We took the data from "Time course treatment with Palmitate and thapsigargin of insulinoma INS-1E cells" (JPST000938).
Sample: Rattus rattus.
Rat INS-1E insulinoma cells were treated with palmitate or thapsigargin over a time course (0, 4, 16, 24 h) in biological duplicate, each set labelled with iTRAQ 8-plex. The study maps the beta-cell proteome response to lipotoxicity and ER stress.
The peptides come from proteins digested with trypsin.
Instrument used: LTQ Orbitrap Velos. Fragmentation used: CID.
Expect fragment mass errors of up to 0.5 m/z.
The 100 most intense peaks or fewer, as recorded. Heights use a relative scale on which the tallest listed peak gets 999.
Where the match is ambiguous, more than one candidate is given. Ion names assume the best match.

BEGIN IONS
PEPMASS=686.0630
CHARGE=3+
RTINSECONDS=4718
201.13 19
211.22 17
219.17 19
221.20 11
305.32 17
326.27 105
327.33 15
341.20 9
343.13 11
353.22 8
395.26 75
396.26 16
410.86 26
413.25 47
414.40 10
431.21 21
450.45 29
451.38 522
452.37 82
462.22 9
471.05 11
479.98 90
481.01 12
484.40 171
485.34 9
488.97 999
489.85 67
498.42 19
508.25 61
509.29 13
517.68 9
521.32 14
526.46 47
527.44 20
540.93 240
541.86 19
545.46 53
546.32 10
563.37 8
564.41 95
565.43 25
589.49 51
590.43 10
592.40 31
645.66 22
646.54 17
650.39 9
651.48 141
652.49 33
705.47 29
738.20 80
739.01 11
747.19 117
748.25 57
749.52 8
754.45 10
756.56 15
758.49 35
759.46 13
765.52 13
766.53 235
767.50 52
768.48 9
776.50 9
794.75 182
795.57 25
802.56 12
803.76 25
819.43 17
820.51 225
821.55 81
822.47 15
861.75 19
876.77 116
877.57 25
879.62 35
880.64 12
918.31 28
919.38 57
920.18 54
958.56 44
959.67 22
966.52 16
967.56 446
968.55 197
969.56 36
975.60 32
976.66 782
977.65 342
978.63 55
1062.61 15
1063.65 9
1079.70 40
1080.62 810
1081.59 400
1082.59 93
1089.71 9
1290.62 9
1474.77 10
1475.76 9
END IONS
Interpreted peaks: y1 451.38, y2 564.41, y3 651.48, y3 2+ 326.27, y4 766.53, y5 879.62, y6 976.66, y6 2+ 488.97, y7 2+ 545.46, b3 592.40, b4 705.47, b5 820.51, b6 967.56, b6 2+ 484.40, b7 1080.62, b7 2+ 540.93, b8 2+ 589.49, b11 2+ 747.19, b12 2+ 803.76, y6-H2O 2+ 479.98, b12-H2O 2+ 794.75, y1 M+1 452.37, y2 M+1 565.43, y3 M+1 652.49, y4 M+1 767.50, b5 M+1 821.55, y5 M+1 880.64, b6 M+1 968.55, y6 M+1 977.65, b7 M+1 1081.59
Match: [+304.2054]-SEALDFIPIDSLK[+304.2054] - 99%
Mods: an iTRAQ 8-plex tag on the N-terminus and an iTRAQ 8-plex tag on K13
Chemical formula: C80[13C]14H154N20[15N]2O28
Theoretical neutral mass: 2055.1713 Da
Precursor mass error: -2.0 ppm
Intensity explained: 79%
Cleavages seen: 10 of 12